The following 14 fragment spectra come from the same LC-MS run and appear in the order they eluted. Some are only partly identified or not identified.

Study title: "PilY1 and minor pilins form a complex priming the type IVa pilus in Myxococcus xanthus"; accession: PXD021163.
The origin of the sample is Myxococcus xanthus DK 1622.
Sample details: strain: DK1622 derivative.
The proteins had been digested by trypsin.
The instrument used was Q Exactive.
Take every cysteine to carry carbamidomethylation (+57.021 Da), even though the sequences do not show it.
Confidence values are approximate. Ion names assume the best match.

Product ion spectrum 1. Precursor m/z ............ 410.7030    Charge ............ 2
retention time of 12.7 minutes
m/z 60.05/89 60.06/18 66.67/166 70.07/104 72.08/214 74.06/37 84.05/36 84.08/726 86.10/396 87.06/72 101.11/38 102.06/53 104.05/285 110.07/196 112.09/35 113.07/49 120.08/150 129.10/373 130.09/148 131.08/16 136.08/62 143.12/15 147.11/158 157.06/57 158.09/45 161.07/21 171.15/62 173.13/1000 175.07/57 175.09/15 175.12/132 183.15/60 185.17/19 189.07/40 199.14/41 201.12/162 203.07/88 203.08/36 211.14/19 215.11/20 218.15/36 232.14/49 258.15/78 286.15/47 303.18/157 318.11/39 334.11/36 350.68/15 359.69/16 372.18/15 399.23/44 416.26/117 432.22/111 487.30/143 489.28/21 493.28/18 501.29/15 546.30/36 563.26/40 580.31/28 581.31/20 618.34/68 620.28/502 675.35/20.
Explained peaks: 60.05 a1 | 84.05 immonium E-H2O | 86.10 immonium L/I | 102.06 immonium E | 104.05 immonium M | 112.09 immonium R-NH3 | 158.09 y1-NH3 | 161.07 int(GM-CO) | 173.13 a2 | 175.12 y1 | 189.07 int(GM) | 201.12 b2 | 215.11 y2-NH3 | 232.14 y2 | 258.15 b3 | 286.15 y3-NH3 | 303.18 y3 | 318.11 int(GME) | 432.22 y4 | 563.26 y5 | 620.28 y6
Best hit: SLGMEAGR
ID confidence: 0.75
Next best: SDMAIAGR (prob. 0.15)
More than one sequence is compatible with the scan.

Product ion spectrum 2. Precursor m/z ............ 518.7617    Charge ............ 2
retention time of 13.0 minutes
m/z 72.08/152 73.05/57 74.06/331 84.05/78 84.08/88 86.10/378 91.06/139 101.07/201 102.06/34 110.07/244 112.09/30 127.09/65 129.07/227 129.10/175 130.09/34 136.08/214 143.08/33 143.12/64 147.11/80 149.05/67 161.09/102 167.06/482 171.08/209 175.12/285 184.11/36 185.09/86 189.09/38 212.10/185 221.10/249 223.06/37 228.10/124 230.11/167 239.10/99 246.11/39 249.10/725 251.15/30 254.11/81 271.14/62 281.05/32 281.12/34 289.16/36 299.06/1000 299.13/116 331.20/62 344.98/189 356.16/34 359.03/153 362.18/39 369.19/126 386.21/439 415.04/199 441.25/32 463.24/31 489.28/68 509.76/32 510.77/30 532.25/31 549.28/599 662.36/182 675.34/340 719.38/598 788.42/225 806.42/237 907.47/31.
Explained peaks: 74.06 immonium T | 86.10 immonium L/I | 101.07 a2 | 112.09 immonium R-NH3 | 129.07 b2 | 136.08 immonium Y | 175.12 y1 | 212.10 b3-H2O | 228.10 int(TSG-H2O) | 230.11 b3 | 246.11 int(TSG) | 289.16 y2 | 299.13 b4-H2O | 356.16 b5-H2O | 369.19 y3-NH3 | 386.21 y3 | 509.76 p-NH3^2+ | 532.25 y4-NH3 | 549.28 y4 | 662.36 y5 | 719.38 y6 | 806.42 y7 | 907.47 y8
Best hit: GATSGIYPNR as its M+1 isotope
ID confidence: 0.90

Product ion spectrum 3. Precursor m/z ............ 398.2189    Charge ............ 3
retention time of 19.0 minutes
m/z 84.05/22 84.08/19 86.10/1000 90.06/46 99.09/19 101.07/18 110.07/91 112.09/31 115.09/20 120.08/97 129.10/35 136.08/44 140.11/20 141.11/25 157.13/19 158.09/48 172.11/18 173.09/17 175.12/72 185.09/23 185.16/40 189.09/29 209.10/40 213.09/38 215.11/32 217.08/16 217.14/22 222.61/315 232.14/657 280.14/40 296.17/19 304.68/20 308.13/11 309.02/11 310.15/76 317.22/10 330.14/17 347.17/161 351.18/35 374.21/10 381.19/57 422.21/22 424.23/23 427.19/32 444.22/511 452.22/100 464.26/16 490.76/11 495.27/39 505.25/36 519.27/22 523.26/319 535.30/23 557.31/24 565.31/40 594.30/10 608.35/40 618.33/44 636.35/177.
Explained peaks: 86.10 immonium L/I | 110.07 immonium H | 112.09 immonium R-NH3 | 158.09 y1-NH3 | 173.09 b2 | 175.12 y1 | 185.09 int(PD-CO) | 209.10 int(AH) | 213.09 int(PD) | 215.11 y2-NH3 | 222.61 y4^2+ | 232.14 y2 | 280.14 int(AHA) | 310.15 b3 | 330.14 y3-NH3 | 347.17 y3 | 351.18 int(AHAA) | 381.19 b4 | 424.23 a5 | 427.19 y4-NH3 | 444.22 y4 | 452.22 b5 | 495.27 a6 | 505.25 b6-H2O | 523.26 b6 | 557.31 y5 | 608.35 a7 | 618.33 b7-H2O | 636.35 b7
Best hit: TAHAAALLPDGR
ID confidence: 0.99
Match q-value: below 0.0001; Protein: Kelch motif/HYR domain protein (MXAN_6245, Q1CYZ9); Taxon: Myxococcus xanthus

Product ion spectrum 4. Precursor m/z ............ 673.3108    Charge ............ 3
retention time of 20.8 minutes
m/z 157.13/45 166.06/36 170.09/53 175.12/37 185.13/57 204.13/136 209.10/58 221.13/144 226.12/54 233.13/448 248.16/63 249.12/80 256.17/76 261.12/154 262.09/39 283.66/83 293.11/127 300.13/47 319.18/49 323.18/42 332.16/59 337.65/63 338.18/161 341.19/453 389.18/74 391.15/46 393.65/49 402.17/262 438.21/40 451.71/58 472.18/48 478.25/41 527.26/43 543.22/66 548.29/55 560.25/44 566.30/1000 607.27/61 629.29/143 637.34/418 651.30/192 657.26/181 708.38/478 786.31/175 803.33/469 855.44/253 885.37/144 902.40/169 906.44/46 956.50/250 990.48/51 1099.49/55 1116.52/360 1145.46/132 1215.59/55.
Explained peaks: 204.13 y2 | 221.13 int(TF-CO) | 226.12 int(PQ) | 233.13 a2 | 249.12 int(TF) | 261.12 b2 | 262.09 int(CT) | 283.66 y5^2+ | 300.13 int(AGGN) | 319.18 y6^2+ | 323.18 y3-H2O | 332.16 b3 | 341.19 y3 | 389.18 b4 | 543.22 b6-NH3 | 560.25 b6 | 566.30 y5 | 637.34 y6 | 657.26 b7-NH3 | 708.38 y7 | 786.31 b8-NH3 | 803.33 b8 | 855.44 y8 | 885.37 b9-NH3 | 902.40 b9 | 956.50 y9 | 1099.49 y10-NH3 | 1116.52 y10 | 1145.46 b11-H2O | 1215.59 y11
Best hit: PYAGGNNEVCTFAAPQHGK
ID confidence: 0.90

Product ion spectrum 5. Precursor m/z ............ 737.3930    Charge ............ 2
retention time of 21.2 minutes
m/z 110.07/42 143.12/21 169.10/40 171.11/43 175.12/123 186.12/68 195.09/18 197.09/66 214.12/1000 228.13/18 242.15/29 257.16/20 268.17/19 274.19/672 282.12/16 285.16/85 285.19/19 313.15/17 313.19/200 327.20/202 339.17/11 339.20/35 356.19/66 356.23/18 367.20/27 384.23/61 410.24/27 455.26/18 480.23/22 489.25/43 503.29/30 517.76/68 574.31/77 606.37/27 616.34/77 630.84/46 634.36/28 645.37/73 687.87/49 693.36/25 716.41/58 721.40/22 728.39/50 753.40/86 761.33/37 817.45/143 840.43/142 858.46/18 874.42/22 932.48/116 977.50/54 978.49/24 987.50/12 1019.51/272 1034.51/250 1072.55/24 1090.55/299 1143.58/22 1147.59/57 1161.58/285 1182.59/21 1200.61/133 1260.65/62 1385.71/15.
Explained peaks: 110.07 immonium H | 143.12 int(IG-CO) | 171.11 int(IG) | 175.12 y1 | 186.12 a2 | 195.09 int(GH) | 197.09 b2-NH3 | 214.12 b2 | 228.13 int(NL) | 257.16 y2-NH3 | 274.19 y2 | 282.12 int(GHS) | 327.20 b3 | 489.25 y9^2+ | 517.76 y10^2+ | 606.37 a6 | 616.34 y6 | 630.84 y12^2+ | 634.36 b6 | 687.87 y13^2+ | 721.40 b7 | 728.39 p-H2O^2+ | 753.40 y7 | 840.43 y8 | 858.46 b8 | 977.50 y9 | 1034.51 y10 | 1147.59 y11 | 1182.59 b12-H2O | 1200.61 b12
Best hit: VNLIGHSHGGLDVR
ID confidence: 0.90

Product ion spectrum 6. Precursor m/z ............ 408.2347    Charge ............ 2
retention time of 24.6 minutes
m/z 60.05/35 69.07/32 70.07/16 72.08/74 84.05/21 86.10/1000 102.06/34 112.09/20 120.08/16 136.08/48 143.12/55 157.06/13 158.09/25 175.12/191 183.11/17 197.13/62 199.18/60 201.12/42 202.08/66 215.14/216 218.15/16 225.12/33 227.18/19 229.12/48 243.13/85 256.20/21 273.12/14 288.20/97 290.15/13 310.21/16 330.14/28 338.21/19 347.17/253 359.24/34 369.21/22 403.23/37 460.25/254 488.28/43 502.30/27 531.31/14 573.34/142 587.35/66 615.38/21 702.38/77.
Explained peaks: 72.08 immonium V | 84.05 immonium E-H2O | 86.10 immonium L/I | 102.06 immonium E | 112.09 immonium R-NH3 | 158.09 y1-NH3 | 175.12 y1 | 201.12 a2 | 229.12 b2 | 288.20 y2 | 359.24 y3 | 488.28 y4 | 587.35 y5 | 702.38 y6
Best hit: LDVEALR
ID confidence: 0.90
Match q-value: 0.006; Protein: Non-ribosomal peptide synthetase/polyketide synthase (MXAN_3779, Q1D5W2); Taxon: Myxococcus xanthus

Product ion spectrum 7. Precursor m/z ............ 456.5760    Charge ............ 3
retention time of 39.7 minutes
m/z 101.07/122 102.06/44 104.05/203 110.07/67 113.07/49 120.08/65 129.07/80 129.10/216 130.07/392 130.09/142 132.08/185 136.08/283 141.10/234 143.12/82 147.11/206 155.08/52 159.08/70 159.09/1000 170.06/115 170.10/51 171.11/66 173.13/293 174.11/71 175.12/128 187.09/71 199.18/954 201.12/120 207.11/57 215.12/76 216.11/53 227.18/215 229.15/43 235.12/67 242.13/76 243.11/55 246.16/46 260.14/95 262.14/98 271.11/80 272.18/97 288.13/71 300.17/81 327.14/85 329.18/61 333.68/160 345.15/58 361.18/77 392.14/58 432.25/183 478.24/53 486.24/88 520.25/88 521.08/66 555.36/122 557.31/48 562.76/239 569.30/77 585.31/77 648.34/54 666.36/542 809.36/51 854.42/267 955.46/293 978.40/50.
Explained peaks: 104.05 immonium M | 110.07 immonium H | 129.10 y1-H2O | 130.09 y1-NH3 | 143.12 int(GL-CO) | 147.11 y1 | 159.08 int(TG) | 159.09 immonium W | 171.11 int(GL) | 199.18 a2 | 227.18 b2 | 235.12 int(PH) | 260.14 int(WT-CO) | 262.14 y2 | 272.18 int(LW-CO) | 288.13 int(WT) | 300.17 int(LW) | 327.14 int(WTG-H2O) | 333.68 y6^2+ | 345.15 int(WTG) | 432.25 y4 | 478.24 y9^2+ | 520.25 int(PHGLD) | 562.76 y10-NH3^2+ | 569.30 y5 | 648.34 y6-H2O | 666.36 y6 | 854.42 y8 | 955.46 y9
Best hit: ILWTGMPHGLDK
ID confidence: 0.99
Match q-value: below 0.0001; Protein: Lipoprotein (MXAN_2710, Q1D8U6); Taxon: Myxococcus xanthus

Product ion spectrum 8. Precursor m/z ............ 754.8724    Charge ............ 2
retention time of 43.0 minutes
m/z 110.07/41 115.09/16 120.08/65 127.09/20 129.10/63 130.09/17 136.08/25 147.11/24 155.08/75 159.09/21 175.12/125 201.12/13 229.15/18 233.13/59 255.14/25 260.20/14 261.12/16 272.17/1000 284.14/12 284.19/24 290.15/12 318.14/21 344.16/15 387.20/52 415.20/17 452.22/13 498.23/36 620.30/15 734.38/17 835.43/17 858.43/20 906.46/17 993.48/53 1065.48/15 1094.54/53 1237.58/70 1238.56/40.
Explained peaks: 120.08 immonium F | 127.09 a2 | 136.08 immonium Y | 155.08 b2 | 175.12 y1 | 233.13 int(PY-CO) | 255.14 y2-NH3 | 261.12 int(PY) | 272.17 y2 | 318.14 int(GPY) | 387.20 y3 | 415.20 b4 | 498.23 b5-H2O | 620.30 y11-H2O^2+ | 734.38 y6 | 835.43 y7 | 906.46 y8 | 993.48 y9 | 1094.54 y10 | 1237.58 b12
Best hit: PGPYTSATSFLDPR
ID confidence: 0.90

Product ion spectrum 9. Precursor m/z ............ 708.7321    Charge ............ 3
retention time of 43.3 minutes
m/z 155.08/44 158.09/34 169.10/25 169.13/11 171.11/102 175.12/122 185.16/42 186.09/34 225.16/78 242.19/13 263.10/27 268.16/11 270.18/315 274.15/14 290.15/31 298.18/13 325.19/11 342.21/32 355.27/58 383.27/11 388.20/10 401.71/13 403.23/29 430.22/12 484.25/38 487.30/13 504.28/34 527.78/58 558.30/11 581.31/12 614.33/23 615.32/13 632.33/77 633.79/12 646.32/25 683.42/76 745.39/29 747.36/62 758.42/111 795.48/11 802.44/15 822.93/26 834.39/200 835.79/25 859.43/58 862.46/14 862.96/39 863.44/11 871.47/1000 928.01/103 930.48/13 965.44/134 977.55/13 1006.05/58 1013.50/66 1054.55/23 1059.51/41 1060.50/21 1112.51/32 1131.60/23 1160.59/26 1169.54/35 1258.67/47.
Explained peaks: 158.09 y1-NH3 | 171.11 b2 | 175.12 y1 | 242.19 a3 | 270.18 b3 | 325.19 int(PVQ) | 342.21 y6^2+ | 355.27 a4 | 383.27 b4 | 484.25 int(PETR) | 487.30 y4 | 581.31 y10^2+ | 683.42 y6 | 758.42 y13^2+ | 822.93 y14^2+ | 862.46 y15-H2O^2+ | 862.96 y15-NH3^2+ | 871.47 y15^2+ | 928.01 y16^2+ | 977.55 y17^2+ | 1006.05 y18^2+ | 1258.67 y11
Best hit: LGVIPETRPSVYEPVQIAR
ID confidence: 0.90

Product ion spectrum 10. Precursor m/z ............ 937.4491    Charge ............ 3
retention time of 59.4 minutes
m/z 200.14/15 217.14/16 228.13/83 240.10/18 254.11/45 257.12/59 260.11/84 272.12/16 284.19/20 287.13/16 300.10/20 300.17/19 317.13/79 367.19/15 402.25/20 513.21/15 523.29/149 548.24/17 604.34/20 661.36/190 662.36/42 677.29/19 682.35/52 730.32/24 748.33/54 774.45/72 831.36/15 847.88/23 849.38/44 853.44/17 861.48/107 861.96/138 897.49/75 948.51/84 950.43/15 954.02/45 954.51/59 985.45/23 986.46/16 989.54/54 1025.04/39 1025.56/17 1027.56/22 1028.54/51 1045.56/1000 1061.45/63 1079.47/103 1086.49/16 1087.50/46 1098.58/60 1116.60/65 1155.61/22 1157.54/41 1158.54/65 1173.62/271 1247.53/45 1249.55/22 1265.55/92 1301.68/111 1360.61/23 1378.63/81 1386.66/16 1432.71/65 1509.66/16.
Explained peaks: 200.14 int(QV-CO) | 228.13 int(QV) | 240.10 b3-NH3 | 254.11 int(PSS-H2O) | 257.12 b3 | 260.11 int(MQ) | 272.12 int(PSS) | 300.17 int(WL) | 317.13 int(MQG) | 402.25 y3 | 523.29 y10^2+ | 548.24 b6 | 604.34 y5 | 661.36 y6 | 677.29 b7 | 730.32 b8-H2O | 748.33 b8 | 774.45 y7 | 831.36 b9-H2O | 849.38 b9 | 861.48 y8 | 948.51 y9 | 950.43 b10 | 1027.56 y10-H2O | 1028.54 y10-NH3 | 1045.56 y10 | 1061.45 b11-H2O | 1079.47 b11 | 1098.58 y11-H2O | 1116.60 y11 | 1155.61 y12-H2O | 1173.62 y12 | 1247.53 b12-H2O | 1265.55 b12 | 1301.68 y13 | 1360.61 b13-H2O | 1378.63 b13 | 1432.71 y14 | 1509.66 b14
Best hit: AGQSGFEATTEWLMQGAPSSLGTTQVR
ID confidence: 0.80
Next best: TGQGGFEATTEWLMQGAPSSLGTTQVR (prob. 0.20)
More than one sequence is compatible with the scan.

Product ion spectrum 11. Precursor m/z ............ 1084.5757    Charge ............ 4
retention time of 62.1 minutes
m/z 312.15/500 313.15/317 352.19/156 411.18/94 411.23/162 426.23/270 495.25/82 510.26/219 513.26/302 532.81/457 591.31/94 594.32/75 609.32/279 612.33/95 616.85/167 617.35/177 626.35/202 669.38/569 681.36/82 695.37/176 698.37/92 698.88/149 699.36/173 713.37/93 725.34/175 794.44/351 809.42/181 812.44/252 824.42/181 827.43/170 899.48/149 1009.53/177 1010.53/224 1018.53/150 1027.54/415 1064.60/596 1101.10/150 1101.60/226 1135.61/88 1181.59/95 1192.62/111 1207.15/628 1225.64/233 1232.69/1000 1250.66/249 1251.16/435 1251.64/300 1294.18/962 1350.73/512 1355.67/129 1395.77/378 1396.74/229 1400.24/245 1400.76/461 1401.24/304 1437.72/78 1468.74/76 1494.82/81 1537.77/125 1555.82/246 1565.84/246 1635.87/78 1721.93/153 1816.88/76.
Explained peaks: 312.15 int(PDV) | 313.15 int(PSQ) | 426.23 int(PSQL) | 495.25 b5-H2O | 510.26 int(PTPDV) | 513.26 b5 | 532.81 y9^2+ | 609.32 b6-NH3 | 612.33 int(PSQLSV) | 616.85 y11^2+ | 617.35 y11^2+ 13C | 626.35 b6 | 669.38 y5 | 695.37 b7-H2O | 698.37 y12^2+ | 713.37 b7 | 794.44 b8-H2O | 812.44 b8 | 899.48 b9 | 1009.53 b11-H2O | 1010.53 b11-NH3 | 1027.54 b11 | 1064.60 y9 | 1101.10 y21^2+ | 1101.60 y21^2+ 13C | 1207.15 y23^2+ | 1225.64 b13 | 1232.69 y11 | 1250.66 y24^2+ | 1251.16 y24^2+ 13C | 1294.18 y25^2+ | 1350.73 y26^2+ | 1395.77 y12 | 1400.24 y27^2+ | 1437.72 b15 | 1494.82 y13 | 1555.82 y30^2+ | 1565.84 y14 | 1635.87 b17 | 1721.93 y16
Best hit: LSPSQLSVSGAPTPDVVISSPDLGATHGVAVYPAPANLPLFHR
ID confidence: 0.90

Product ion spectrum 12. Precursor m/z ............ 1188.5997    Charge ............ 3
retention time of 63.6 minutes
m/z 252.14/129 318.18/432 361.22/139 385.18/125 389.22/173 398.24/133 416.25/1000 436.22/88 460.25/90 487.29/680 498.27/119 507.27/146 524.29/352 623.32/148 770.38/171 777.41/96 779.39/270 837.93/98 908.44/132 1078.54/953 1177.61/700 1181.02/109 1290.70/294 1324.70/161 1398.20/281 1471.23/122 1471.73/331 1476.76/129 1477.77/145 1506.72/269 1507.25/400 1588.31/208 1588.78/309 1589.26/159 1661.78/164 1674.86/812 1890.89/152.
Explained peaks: 318.18 b3 | 361.22 a4 | 385.18 int(PTW) | 389.22 b4 | 398.24 y4-H2O | 416.25 y4 | 487.29 y5 | 498.27 int(PTWI) | 623.32 b6 | 770.38 b7 | 779.39 y7 | 837.93 y15^2+ | 908.44 y8 | 1078.54 y10 | 1177.61 y11 | 1290.70 y12 | 1471.23 y25^2+ | 1471.73 y25^2+ 13C | 1476.76 y13 | 1477.77 y13 13C | 1588.31 y27^2+ | 1674.86 y15
Best hit: FGLAYAFFNQEKDETKPTWIVGLEYEAPTAK
ID confidence: 0.90
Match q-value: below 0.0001; Protein: Porin (MXAN_3553, Q1D6H7); Taxon: Myxococcus xanthus

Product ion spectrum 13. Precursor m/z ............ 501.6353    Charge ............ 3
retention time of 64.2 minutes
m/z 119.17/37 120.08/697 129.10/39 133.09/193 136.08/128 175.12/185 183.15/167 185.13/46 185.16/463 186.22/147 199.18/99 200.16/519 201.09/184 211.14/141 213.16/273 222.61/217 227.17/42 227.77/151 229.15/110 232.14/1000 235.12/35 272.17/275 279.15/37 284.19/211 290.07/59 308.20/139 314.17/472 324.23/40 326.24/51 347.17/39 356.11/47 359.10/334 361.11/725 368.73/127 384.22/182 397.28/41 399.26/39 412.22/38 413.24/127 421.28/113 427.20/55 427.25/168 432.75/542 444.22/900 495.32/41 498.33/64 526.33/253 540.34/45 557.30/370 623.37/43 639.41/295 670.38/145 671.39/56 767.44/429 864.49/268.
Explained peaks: 175.12 y1 | 183.15 int(LP-CO) | 185.13 int(LA) | 185.16 a2 | 199.18 int(LL-CO) | 201.09 int(AE) | 211.14 int(LP) | 213.16 b2 | 222.61 y4^2+ | 227.17 int(LL) | 232.14 y2 | 279.15 y5^2+ | 308.20 int(LPP) | 314.17 int(LAE) | 324.23 int(LLP) | 347.17 y3 | 384.22 y7^2+ | 413.24 b4 | 421.28 int(LLPP) | 427.20 y4-NH3 | 427.25 int(LAEL) | 432.75 y8^2+ | 444.22 y4 | 498.33 a5 | 526.33 b5 | 557.30 y5 | 639.41 b6 | 670.38 y6 | 767.44 y7 | 864.49 y8
Best hit: VLAELLPPLLPDGR
ID confidence: 0.99
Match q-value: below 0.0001; Protein: Arginine N-succinyltransferase (MXAN_6454, Q1CYE6); Taxon: Myxococcus xanthus

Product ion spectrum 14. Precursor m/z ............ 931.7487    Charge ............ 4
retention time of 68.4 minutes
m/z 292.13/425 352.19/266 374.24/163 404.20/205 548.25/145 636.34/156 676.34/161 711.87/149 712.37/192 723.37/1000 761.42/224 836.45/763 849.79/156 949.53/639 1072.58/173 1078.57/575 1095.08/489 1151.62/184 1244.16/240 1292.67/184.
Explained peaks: 292.13 b2 | 374.24 y3 | 548.25 b5 | 636.34 y5 | 676.34 b6 | 711.87 b13^2+ | 712.37 b13^2+ 13C | 723.37 y6 | 836.45 y7 | 849.79 b24^3+ | 949.53 y8 | 1078.57 y9 | 1095.08 y20^2+ | 1151.62 y21^2+ | 1244.16 y23^2+ | 1292.67 y11
Best hit: YQANAKATYLLNALGTHVFKAGVDVELLSFDQVK
ID confidence: 0.90
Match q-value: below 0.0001